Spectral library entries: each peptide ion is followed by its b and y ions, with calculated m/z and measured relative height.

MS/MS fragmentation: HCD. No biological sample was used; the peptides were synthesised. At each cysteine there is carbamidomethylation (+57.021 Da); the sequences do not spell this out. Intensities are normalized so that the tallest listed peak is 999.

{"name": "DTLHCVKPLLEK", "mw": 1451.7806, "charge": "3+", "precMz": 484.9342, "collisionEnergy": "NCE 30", "ms2": [[147.113,536,"y1"],[217.082,272,"b2"],[276.155,116,"y2"],[300.192,294,"y5++"],[364.239,36,"y6++"],[389.239,145,"y3"],[467.225,220,"b4"],[476.239,172,"b8++"],[493.789,203,"y8++"],[502.324,65,"y4"],[532.781,107,"b9++"],[562.318,999,"y9++"],[589.324,91,"b10++"],[599.376,694,"y5"],[618.860,625,"y10++"],[627.255,210,"b5"],[653.845,87,"b11++"],[726.324,256,"b6"],[727.471,52,"y6"],[826.540,58,"y7"],[854.419,45,"b7"],[986.570,151,"y8"]]}

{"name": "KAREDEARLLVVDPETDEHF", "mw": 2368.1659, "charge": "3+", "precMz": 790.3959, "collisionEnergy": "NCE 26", "ms2": [[166.086,14,"y1"],[303.145,175,"y2"],[356.240,6,"b3"],[432.188,104,"y3"],[478.749,22,"b8++"],[547.215,14,"y4"],[591.833,12,"b10++"],[600.310,53,"b5"],[641.367,23,"b11++"],[648.262,27,"y5"],[690.902,35,"b12++"],[729.353,82,"b6"],[748.415,999,"b13++"],[796.941,11,"b14++"],[820.918,88,"y14++"],[861.463,69,"b15++"],[874.358,276,"y7"],[885.439,35,"y15++"],[911.987,13,"b16++"],[969.500,290,"b17++"],[989.385,8,"y8"],[1034.021,392,"b18++"]]}

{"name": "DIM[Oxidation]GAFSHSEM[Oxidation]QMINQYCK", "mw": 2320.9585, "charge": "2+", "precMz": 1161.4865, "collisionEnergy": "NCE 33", "ms2": [[229.118,152,"b2"],[307.143,999,"y2"],[470.207,738,"y3"],[598.265,337,"y4"],[712.308,967,"y5"],[825.392,183,"y6"],[956.433,130,"y7"],[1047.431,150,"y17++"],[1497.581,133,"b13"]]}

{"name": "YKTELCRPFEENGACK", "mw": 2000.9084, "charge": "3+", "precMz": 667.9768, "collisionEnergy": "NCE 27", "ms2": [[147.113,27,"y1"],[292.166,231,"b2"],[307.143,56,"y2"],[378.181,6,"y3"],[393.213,30,"b3"],[435.202,8,"y4"],[476.239,16,"b7++"],[522.256,11,"b4"],[526.229,3,"y9++"],[549.245,20,"y5"],[604.280,17,"y10++"],[635.340,9,"b5"],[678.288,20,"y6"],[684.295,63,"y11++"],[727.343,7,"b11++"],[740.837,95,"y12++"],[784.364,4,"b12++"],[805.359,154,"y13++"],[807.330,6,"y7"],[812.875,11,"b13++"],[848.393,47,"b14++"],[855.882,999,"y14++"],[919.930,34,"y15++"],[928.409,13,"b15++"],[951.472,3,"b7"],[954.399,4,"y8"],[1051.451,20,"y9"]]}

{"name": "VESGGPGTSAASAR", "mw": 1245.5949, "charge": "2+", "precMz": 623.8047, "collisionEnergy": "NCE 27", "ms2": [[175.119,42,"y1"],[229.118,839,"b2"],[246.156,48,"y2"],[316.150,175,"b3"],[333.188,123,"y3"],[373.172,48,"b4"],[404.225,131,"y4"],[409.212,545,"y9++"],[430.193,179,"b5"],[437.723,274,"y10++"],[466.233,72,"y11++"],[475.262,144,"y5"],[509.749,779,"y12++"],[527.246,14,"b6"],[562.294,431,"y6"],[574.271,162,"y13++"],[584.267,26,"b7"],[663.342,173,"y7"],[685.315,46,"b8"],[720.363,125,"y8"],[772.347,10,"b9"],[817.416,837,"y9"],[843.384,13,"b10"],[874.438,294,"y10"],[914.421,16,"b11"],[931.459,346,"y11"],[1001.453,30,"b12"],[1018.491,999,"y12"],[1072.491,6,"b13"],[1147.534,48,"y13"]]}

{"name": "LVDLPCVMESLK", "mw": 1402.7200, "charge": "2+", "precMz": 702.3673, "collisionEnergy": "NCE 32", "ms2": [[147.113,47,"y1"],[213.160,285,"b2"],[260.197,18,"y2"],[328.187,906,"b3"],[347.229,50,"y3"],[441.271,20,"b4"],[476.271,59,"y4"],[482.236,268,"y8++"],[538.778,35,"y9++"],[607.312,89,"y5"],[706.380,52,"y6"],[866.411,81,"y7"],[963.464,999,"y8"],[1076.548,92,"y9"],[1191.575,372,"y10"],[1290.643,27,"y11"]]}

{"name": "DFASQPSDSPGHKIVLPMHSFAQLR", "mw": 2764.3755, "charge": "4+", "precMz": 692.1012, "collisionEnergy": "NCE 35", "ms2": [[175.119,601,"y1"],[263.103,999,"b2"],[288.203,43,"y2"],[334.140,453,"b3"],[416.262,39,"y3"],[421.172,85,"b4"],[429.733,364,"y7++"],[487.299,91,"y4"],[495.253,33,"y8++"],[543.779,447,"y9++"],[549.230,31,"b5"],[600.321,179,"y10++"],[611.010,71,"y16+++"],[634.367,179,"y5"],[640.021,238,"y17+++"],[649.856,54,"y11++"],[678.363,89,"y18+++"],[721.399,469,"y6"],[739.725,495,"y20+++"],[770.445,67,"y13++"],[858.458,220,"y7"],[916.012,141,"y16++"],[959.528,113,"y17++"],[989.499,80,"y8"],[1060.557,71,"y19++"],[1086.551,396,"y9"],[1109.083,151,"y20++"],[1199.635,69,"y10"],[1298.704,48,"y11"]]}

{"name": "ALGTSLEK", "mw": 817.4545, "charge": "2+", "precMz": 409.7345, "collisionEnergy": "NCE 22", "ms2": [[147.113,11,"y1"],[185.128,269,"b2"],[242.150,16,"b3"],[276.155,12,"y2"],[343.198,6,"b4"],[374.216,76,"y7++"],[389.239,6,"y3"],[476.271,27,"y4"],[577.319,34,"y5"],[634.341,999,"y6"],[747.425,46,"y7"]]}

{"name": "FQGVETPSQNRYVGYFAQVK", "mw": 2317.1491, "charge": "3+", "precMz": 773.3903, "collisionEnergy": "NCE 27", "ms2": [[147.113,73,"y1"],[246.181,58,"y2"],[276.134,332,"b2"],[333.156,142,"b3"],[374.240,29,"y3"],[432.224,32,"b4"],[445.277,24,"y4"],[592.345,22,"y5"],[812.430,50,"y7"],[828.928,331,"y14++"],[879.452,271,"y15++"],[943.973,479,"y16++"],[993.508,101,"y17++"],[1022.018,999,"y18++"],[1086.529,25,"b19++"],[1656.849,17,"y14"]]}

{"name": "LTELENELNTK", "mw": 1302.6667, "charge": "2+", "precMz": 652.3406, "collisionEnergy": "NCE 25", "ms2": [[147.113,58,"y1"],[215.139,609,"b2"],[248.160,166,"y2"],[344.182,347,"b3"],[362.203,271,"y3"],[424.211,24,"y7++"],[457.266,149,"b4"],[475.287,208,"y4"],[480.753,49,"y8++"],[545.275,175,"y9++"],[586.308,100,"b5"],[595.799,264,"y10++"],[604.330,132,"y5"],[700.351,33,"b6"],[718.373,500,"y6"],[829.394,112,"b7"],[847.416,830,"y7"],[942.478,68,"b8"],[960.500,750,"y8"],[1056.521,27,"b9"],[1089.542,999,"y9"],[1157.568,21,"b10"],[1190.590,232,"y10"]]}

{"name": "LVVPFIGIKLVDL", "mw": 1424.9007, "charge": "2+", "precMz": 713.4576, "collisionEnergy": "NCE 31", "ms2": [[132.102,74,"y1"],[213.160,999,"b2"],[247.129,127,"y2"],[312.228,101,"b3"],[557.847,356,"y10++"],[587.376,124,"y5"],[607.381,58,"y11++"],[700.460,34,"y6"],[757.482,206,"y7"],[839.539,14,"b8"],[870.566,184,"y8"],[967.634,21,"b9"],[1017.634,80,"y9"],[1080.718,14,"b10"],[1114.687,433,"y10"],[1213.755,40,"y11"]]}

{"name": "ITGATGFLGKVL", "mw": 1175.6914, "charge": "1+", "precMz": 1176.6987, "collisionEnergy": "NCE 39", "ms2": [[215.139,874,"b2"],[231.170,230,"y2"],[272.160,999,"b3"],[343.198,465,"b4"],[359.265,419,"y3"],[416.287,434,"y4"],[501.267,597,"b6"],[648.335,576,"b7"],[1045.604,285,"b11"]]}

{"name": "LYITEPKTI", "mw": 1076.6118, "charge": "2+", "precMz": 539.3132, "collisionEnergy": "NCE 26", "ms2": [[132.102,31,"y1"],[233.150,46,"y2"],[277.155,938,"b2"],[361.245,21,"y3"],[390.239,118,"b3"],[401.239,94,"y7++"],[458.297,521,"y4"],[473.766,24,"b8++"],[482.771,29,"y8++"],[491.286,36,"b4"],[587.340,131,"y5"],[620.329,30,"b5"],[688.388,688,"y6"],[801.472,999,"y7"],[845.477,16,"b7"],[946.524,61,"b8"],[964.535,191,"y8"]]}